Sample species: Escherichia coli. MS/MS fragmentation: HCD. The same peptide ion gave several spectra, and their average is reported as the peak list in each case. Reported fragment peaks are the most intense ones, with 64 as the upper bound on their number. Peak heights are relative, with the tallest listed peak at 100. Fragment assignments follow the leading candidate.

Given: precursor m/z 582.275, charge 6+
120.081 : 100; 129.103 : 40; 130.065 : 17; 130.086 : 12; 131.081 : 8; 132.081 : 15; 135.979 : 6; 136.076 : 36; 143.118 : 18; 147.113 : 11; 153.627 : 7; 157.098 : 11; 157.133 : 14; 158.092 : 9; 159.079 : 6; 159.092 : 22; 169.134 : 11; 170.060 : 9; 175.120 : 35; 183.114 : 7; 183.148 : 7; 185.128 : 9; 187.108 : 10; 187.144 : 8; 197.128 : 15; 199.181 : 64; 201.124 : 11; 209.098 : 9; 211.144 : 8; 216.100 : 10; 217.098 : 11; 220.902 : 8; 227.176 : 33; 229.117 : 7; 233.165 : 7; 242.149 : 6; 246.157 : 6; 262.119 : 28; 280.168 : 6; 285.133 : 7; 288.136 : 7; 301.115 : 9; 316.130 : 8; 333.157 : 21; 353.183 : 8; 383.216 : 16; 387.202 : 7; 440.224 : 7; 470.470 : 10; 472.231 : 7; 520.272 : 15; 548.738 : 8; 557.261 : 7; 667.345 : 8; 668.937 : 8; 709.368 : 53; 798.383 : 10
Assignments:
- 175.120: y1 +R
- 246.157: y2 +A
- 383.216: y3 +H
- 520.272: y4 +H
- 667.345: y5 +F
- 798.383: y6 +M
- 557.261: y8^2 +WE
- 262.119: b2 +FN
- 333.157: b3 +A
- 158.092: y1-17
- 316.130: b3-17
- 120.081: imm. F
- 159.092: imm. W
Sequence: FNAVLC[+57.0215]N[+0.9840]PPFHQQHALTDNVAWEMFHHAR (confidence 0.45); or FNAVLC[+57.0215]NPPFHQQHALTDN[+0.9840]VAWEMFHHAR (confidence 0.40)
The doubt is over which residue is modified.